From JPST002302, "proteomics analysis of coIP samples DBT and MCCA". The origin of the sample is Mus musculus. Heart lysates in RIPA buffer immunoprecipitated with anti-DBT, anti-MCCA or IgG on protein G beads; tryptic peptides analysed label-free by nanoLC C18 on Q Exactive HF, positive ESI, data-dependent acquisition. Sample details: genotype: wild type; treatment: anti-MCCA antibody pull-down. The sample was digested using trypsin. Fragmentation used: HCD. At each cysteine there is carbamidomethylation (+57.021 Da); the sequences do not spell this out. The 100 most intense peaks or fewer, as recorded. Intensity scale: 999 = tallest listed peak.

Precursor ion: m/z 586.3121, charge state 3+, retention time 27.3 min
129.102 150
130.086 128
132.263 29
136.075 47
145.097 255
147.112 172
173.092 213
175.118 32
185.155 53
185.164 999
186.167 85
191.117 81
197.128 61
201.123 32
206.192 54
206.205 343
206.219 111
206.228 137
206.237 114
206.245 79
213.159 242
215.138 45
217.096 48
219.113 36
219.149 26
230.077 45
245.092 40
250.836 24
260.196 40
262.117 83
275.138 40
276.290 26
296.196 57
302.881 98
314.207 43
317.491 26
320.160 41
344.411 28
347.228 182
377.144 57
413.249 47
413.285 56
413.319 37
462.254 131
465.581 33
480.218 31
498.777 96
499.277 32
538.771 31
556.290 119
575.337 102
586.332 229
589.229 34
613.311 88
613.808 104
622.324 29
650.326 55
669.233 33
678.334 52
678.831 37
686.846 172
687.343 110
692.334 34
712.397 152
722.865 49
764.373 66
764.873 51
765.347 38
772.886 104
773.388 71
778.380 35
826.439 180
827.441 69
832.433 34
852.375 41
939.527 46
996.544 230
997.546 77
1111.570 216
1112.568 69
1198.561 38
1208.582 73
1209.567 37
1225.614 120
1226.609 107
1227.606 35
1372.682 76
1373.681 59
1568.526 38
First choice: VITAFNDGLNHLDSLK
Assignment confidence: 99%
Other possibilities: none found
Chemical formula: C78H125N21O25; Share of listed intensity explained: 72%; Bonds covered: 14 of 15; Precursor neutral mass: 1755.914 Da
Assigned peaks:
- y(1), 147.11
- y(2), 260.20
- y(3), 347.23
- y(4), 462.25
- y(5), 575.34
- y(6), 712.40
- y(7), 826.44
- y(8), 939.53
- y(9), 996.54
- y(9)^2+, 498.78
- y(10), 1111.57
- y(10)^2+, 556.29
- y(11), 1225.61
- y(11)^2+, 613.31
- y(12), 1372.68
- y(12)^2+, 686.85
- y(14)^2+, 772.89
- b(2), 213.16
- b(3), 314.21
- y(1)-18, 129.10
- y(1)-17, 130.09
- y(11)-17, 1208.58
- y(12)-17^2+, 678.33
- y(14)-17^2+, 764.37
- b(3)-18, 296.20
- a(2), 185.16
- internal TA-28, 145.10
- internal TA, 173.09
- internal AF-28, 191.12
- internal IT-18, 197.13
- internal SL, 201.12
- internal IT, 215.14
- internal AF, 219.11
- internal ND, 230.08
- internal FN, 262.12
- internal TAF, 320.16
- internal FND, 377.14
- internal NHLD, 480.22
- a(2) M+1, 186.17
- y(9)^2+ M+1, 499.28
- y(11)^2+ M+1, 613.81
- y(12)-17^2+ M+1, 678.83
- y(12)^2+ M+1, 687.34
- y(14)-17^2+ M+1, 764.87
- y(14)^2+ M+1, 773.39
- y(7) M+1, 827.44
- y(9) M+1, 997.55
- y(10) M+1, 1112.57
- y(11) M+1, 1226.61
- y(11) M+2, 1227.61
- y(12) M+1, 1373.68